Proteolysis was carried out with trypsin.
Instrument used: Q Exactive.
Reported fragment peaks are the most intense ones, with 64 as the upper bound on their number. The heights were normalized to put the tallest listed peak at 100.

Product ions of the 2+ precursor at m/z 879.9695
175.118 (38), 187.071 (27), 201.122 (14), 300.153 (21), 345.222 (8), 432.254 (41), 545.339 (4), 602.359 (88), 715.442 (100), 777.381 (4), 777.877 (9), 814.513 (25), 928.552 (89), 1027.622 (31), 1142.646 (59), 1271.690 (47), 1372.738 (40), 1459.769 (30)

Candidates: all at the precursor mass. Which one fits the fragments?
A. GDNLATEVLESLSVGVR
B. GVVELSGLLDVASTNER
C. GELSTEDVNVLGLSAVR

Option C, GELSTEDVNVLGLSAVR. Ion matches (b and y): 1 for A, 1 for B and 15 for C.

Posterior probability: 99%
Peak identities: 175.118 [y1] | 187.071 [b2] | 201.122 [LS internal] | 300.153 [b3] | 345.222 [y3] | 432.254 [y4] | 545.339 [y5] | 602.359 [y6] | 715.442 [y7] | 814.513 [y8] | 928.552 [y9] | 1027.622 [y10] | 1142.646 [y11] | 1271.690 [y12] | 1372.738 [y13] | 1459.769 [y14]